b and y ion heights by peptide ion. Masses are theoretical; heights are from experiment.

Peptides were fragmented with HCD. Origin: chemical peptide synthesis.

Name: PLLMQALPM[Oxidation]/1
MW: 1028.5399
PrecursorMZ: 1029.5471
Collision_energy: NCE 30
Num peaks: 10
166.053 10 y1
211.144 30 b2
263.106 60 y2
324.228 61 b3
376.190 9 y3
455.269 19 b4
583.327 28 b5
654.364 100 b6
767.448 28 b7
864.501 2 b8

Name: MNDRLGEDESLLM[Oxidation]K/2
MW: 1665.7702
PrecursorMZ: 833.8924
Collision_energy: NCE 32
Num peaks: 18
147.113 94 y1
294.148 100 y2
407.232 45 y3
517.219 18 b4
520.316 6 y4
530.722 18 b9++
630.303 12 b5
630.780 10 b11++
653.837 10 y11++
687.324 20 b6
736.391 8 y6
816.367 31 b7
931.394 78 b8
1037.482 18 y9
1060.436 33 b9
1147.468 82 b10
1260.552 100 b11
1373.637 90 b12

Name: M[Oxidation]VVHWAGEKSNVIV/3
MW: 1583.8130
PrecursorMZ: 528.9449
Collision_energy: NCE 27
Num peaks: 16
118.086 33 y1
231.170 28 y2
247.111 6 b2
346.180 4 b3
370.681 3 b6++
483.238 5 b4
527.761 3 b9++
628.298 32 b11++
669.318 37 b5
677.832 100 b12++
734.374 20 b13++
740.355 13 b6
797.376 4 b7
845.473 3 y8
926.419 26 b8
1054.514 4 b9

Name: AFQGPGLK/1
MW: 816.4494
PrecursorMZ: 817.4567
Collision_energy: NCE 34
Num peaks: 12
147.113 9 y1
219.113 6 b2
260.197 11 y2
317.218 11 y3
347.171 5 b3
404.193 10 b4
414.271 99 y4
471.293 100 y5
558.267 6 b6
599.351 18 y6
671.351 7 b7
746.420 12 y7

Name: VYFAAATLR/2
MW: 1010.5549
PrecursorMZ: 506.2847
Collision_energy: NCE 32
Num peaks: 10
175.119 5 y1
263.139 24 b2
288.203 1 y2
389.251 4 y3
410.207 4 b3
460.288 10 y4
531.325 30 y5
602.362 47 y6
749.430 100 y7
912.494 15 y8

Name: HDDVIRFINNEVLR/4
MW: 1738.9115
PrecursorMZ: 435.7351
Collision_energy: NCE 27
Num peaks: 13
175.119 35 y1
253.093 11 b2
288.203 100 y2
368.120 5 b3
368.690 7 b6++
387.271 73 y3
442.225 26 b7++
467.188 11 b4
498.767 27 b8++
516.314 8 y4
555.788 47 b9++
612.810 39 b10++
677.331 12 b11++

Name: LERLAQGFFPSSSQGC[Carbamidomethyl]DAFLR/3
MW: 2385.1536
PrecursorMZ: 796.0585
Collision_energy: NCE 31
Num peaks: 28
175.119 12 y1
288.203 9 y2
384.722 3 b7++
399.235 5 b3
435.271 12 y3
458.256 6 b8++
506.309 33 y4
512.319 2 b4
531.790 1 b9++
583.356 7 b5
621.336 14 y5
662.801 58 y12++
711.415 12 b6
736.335 11 y13++
768.436 28 b7
781.366 14 y6
803.405 1 b15++
838.388 82 y7
915.505 80 b8
966.446 22 y8
1053.478 30 y9
1062.573 100 b9
1140.510 25 y10
1227.542 29 y11
1246.658 6 b11
1324.595 79 y12
1420.722 1 b13
1471.663 5 y13

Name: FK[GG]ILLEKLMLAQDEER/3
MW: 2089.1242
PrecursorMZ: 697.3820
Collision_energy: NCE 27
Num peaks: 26
175.119 12 y1
304.162 11 y2
390.214 32 b2
433.204 9 y3
503.298 24 b3
548.231 21 y4
550.347 17 b8++
615.868 28 b9++
616.382 20 b4
616.819 8 y10++
672.410 21 b10++
676.290 36 y5
681.340 15 y11++
707.928 15 b11++
729.466 11 b5
737.882 22 y12++
747.327 82 y6
794.424 50 y13++
850.966 100 y14++
858.508 22 b6
860.411 69 y7
972.035 12 y15++
986.603 10 b7
991.451 52 y8
1099.687 8 b8
1104.535 17 y9

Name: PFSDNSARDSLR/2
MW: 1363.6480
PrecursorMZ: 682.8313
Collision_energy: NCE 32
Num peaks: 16
175.119 50 y1
245.128 17 b2
288.203 4 y2
332.160 5 b3
375.235 56 y3
447.187 5 b4
459.741 100 y8++
490.262 9 y4
517.255 4 y9++
560.771 6 y10++
595.775 3 b11++
634.305 16 y11++
875.401 5 b8
990.428 41 b9
1120.534 4 y10
1190.544 15 b11